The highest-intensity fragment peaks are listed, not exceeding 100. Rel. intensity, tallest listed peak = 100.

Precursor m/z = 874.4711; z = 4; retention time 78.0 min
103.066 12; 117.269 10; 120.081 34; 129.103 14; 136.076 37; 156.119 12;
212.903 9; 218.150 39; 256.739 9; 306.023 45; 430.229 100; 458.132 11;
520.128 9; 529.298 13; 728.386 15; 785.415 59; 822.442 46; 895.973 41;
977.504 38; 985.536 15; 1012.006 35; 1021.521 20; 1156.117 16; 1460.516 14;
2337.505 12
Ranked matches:
1. LKASLDRPFTNLESAFYSIVGLSSLGAQVPDAK (90%)
Mods: none | Chemical formula: C158H252N40O49 | Explained intensity: 73% | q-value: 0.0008 | Source protein: Dolichyl-diphosphooligosaccharide--protein glycosyltransferase subunit 2 (RPN2, P04844) | Organism: Homo sapiens
Fragment matches: 120.081 -> Imm-F; 129.103 -> y1-H2O; 136.076 -> Imm-Y; 218.150 -> y2; 430.229 -> y4; 529.298 -> y5; 728.386 -> y7; 785.415 -> y8; 822.442 -> b15++; 895.973 -> b16++; 977.504 -> b17++; 985.536 -> y10; 1012.006 -> b18-H2O++

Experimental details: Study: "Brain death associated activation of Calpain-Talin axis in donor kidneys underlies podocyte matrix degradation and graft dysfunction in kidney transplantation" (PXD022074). The sample was sourced from Homo sapiens. Sample conditions: run type: fraction series; material: kidney cortex biopsy, pooled; fraction: gel slice 12. Digested with trypsin. Acquired on Q Exactive HF.